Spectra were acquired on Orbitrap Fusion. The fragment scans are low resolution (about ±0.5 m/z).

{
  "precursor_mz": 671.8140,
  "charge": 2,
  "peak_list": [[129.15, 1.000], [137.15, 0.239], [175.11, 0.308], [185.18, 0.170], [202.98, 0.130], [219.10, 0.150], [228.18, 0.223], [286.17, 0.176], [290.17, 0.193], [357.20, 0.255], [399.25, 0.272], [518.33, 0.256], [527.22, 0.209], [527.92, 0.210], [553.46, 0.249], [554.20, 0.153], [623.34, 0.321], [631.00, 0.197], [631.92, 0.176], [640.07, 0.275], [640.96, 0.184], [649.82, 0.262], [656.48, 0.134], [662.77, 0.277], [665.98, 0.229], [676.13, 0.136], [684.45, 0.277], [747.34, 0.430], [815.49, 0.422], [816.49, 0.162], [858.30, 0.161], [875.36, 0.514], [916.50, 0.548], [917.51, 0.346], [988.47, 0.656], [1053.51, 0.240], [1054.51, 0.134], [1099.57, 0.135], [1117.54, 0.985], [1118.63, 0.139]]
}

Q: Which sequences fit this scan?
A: {"M(+15.99)AAHTMGNATVGR(+10.01)": "99%"}

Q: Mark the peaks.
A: 916.50 = y9+, 815.49 = y8+, 917.51 = y9+ isotope, 662.77 = precursor-H2O++, 684.45 = y7+, 399.25 = a4+, 518.33 = y10-H2O++, 1053.51 = y10+, 527.22 = y10++, 290.17 = b3+, 185.18 = y1+, 816.49 = y8+ isotope, 219.10 = b2+, 1054.51 = y10+ isotope

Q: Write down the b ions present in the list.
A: b2 and b3.